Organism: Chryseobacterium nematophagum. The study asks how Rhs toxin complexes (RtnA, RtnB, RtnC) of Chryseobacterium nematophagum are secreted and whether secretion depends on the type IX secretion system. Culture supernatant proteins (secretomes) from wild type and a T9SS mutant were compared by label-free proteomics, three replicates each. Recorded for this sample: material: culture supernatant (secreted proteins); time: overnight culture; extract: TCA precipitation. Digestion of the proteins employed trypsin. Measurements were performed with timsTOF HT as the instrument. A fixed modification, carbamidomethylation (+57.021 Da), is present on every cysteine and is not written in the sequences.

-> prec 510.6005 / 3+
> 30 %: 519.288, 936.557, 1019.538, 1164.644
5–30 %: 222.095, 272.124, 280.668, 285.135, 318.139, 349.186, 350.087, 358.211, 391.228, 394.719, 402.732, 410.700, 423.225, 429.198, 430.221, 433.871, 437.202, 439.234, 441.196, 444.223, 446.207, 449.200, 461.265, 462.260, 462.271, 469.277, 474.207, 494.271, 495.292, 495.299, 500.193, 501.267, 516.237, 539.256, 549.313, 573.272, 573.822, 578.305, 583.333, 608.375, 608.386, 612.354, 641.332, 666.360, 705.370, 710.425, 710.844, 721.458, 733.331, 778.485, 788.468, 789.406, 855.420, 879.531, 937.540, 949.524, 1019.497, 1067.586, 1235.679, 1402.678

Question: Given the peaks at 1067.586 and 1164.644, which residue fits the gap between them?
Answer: The match is proline (P): gap 97.058, residue mass 97.053.

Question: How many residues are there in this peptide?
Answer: The peptide is 14 residues long.

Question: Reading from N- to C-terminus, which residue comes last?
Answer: K, that is, lysine.

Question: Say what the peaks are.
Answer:
m/z 495.292: y4
m/z 608.375: y5
m/z 721.458: y6
m/z 778.485: y7
m/z 879.531: y8
m/z 936.557: y9
m/z 1067.586: y10
m/z 1164.644: y11
m/z 1235.679: y12
m/z 573.822: y11-H2O^2
m/z 349.186: int YGK
m/z 462.271: int LYGK

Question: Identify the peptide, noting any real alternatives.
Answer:
#1 MYAPMGTGILYGKK, 99%

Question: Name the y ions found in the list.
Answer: y4, y5, y6, y7, y8, y9, y10, y11 and y12.

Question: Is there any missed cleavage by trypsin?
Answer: Total missed: 1 (after K13).

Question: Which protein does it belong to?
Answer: Cysteine desulfurase (D1632_02830, A0A3M7LFP8), residues 226 to 239.

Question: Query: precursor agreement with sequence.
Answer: Error in ppm: +1.0 (calculated m/z 510.6000).